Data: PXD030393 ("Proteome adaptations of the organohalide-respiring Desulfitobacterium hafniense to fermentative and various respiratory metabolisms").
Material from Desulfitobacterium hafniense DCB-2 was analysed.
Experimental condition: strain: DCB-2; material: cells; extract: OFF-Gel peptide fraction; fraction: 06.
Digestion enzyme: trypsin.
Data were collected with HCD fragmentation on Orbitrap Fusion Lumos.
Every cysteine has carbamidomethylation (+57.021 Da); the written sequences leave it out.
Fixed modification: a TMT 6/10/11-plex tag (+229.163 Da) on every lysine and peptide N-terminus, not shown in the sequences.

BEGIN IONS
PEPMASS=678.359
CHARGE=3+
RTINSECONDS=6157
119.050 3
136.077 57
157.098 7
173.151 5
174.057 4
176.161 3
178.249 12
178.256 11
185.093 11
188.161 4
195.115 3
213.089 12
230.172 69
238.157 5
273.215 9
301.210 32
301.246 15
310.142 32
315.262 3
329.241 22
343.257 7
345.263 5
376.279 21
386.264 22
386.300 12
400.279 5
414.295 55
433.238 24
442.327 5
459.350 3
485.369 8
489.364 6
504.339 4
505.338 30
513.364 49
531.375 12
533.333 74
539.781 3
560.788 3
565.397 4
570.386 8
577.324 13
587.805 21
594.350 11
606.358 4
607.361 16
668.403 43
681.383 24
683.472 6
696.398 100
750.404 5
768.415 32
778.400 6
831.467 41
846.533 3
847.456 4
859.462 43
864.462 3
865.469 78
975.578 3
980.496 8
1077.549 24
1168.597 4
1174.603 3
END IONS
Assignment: VGFYYPPDPSSW(+31.99)K - 0.90
Monoisotopic mass: 2032.0348 Da
Share of listed intensity explained: 73%
From protein: D-lactate dehydrogenase (Cytochrome) (Dhaf_4382, B8FVI5)
Protein's organism: Desulfitobacterium hafniense
Observed mass: 2032.055 Da
Order not shown by the fragments: none
Fragment ions: 376.279 (y(1)); 594.350 (y(2)); 681.383 (y(3)); 768.415 (y(4)); 865.469 (y(5)); 433.238 (y(5)^2); 980.496 (y(6)); 1077.549 (y(7)); 1174.603 (y(8)); 587.805 (y(8)^2); 329.241 (b(1)); 386.264 (b(2)); 533.333 (b(3)); 696.398 (b(4)); 859.462 (b(5)); 1168.597 (b(8)); 577.324 (y(2)-NH3); 750.404 (y(4)-H2O); 847.456 (y(5)-H2O); 301.246 (a(1)); 505.338 (a(3)); 668.403 (a(4)); 831.467 (a(5)); 157.098 (internal-PS-CO); 185.093 (internal-PS); 195.115 (internal-PP); 213.089 (internal-PD); 310.142 (internal-PPD); 136.077 (Imm-Y); 230.172 (tag ion)